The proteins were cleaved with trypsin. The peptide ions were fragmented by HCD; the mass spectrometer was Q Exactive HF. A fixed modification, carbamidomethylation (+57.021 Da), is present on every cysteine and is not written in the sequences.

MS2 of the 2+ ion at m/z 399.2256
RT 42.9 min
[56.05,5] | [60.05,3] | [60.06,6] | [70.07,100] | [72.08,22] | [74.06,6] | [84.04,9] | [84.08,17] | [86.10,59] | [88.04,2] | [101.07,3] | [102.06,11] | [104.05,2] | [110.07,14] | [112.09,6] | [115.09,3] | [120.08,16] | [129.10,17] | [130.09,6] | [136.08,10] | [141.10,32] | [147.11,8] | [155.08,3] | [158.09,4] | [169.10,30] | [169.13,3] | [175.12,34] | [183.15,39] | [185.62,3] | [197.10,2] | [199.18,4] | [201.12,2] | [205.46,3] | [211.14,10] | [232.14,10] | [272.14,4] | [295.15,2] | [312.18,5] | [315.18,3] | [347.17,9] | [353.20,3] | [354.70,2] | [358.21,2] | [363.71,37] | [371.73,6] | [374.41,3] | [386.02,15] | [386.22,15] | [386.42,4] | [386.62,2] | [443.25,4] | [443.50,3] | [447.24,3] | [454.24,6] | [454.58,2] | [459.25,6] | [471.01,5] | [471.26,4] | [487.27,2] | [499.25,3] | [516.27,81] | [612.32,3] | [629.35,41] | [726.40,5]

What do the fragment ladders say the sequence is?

Neutral precursor mass: 796.437 Da, from m/z 399.2256 at charge 2+.

y series read C-terminus first; origin at water plus a proton (19.018):
y1 175.12: +156.10 = R
y2 312.18: +137.06 = H
y3 459.25: +147.07 = F
y4 516.27: +57.02 = G
y5 629.35: +113.08 = L/I
y6 726.40: +97.05 = P
Taking the last y ion from MH+ leaves 71.04 = A

Match = APIGFHR, mass (calc.) = 796.434 Da. The steps do not tell L from I, so the letters chosen there are not shown by the ladders.

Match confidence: 99%
Identified fragments: imm(P) = 70.07; imm(L/I) = 86.10; imm(H) = 110.07; imm(R-NH3) = 112.09; imm(F) = 120.08; a2 = 141.10; y1-NH3 = 158.09; b2 = 169.10; y1 = 175.12; internal PI-CO = 183.15; internal PI = 211.14; y2-NH3 = 295.15; y2 = 312.18; y5²⁺ = 315.18; y6²⁺ = 363.71; y3 = 459.25; y4-NH3 = 499.25; y4 = 516.27; y5-NH3 = 612.32; y5 = 629.35; y6 = 726.40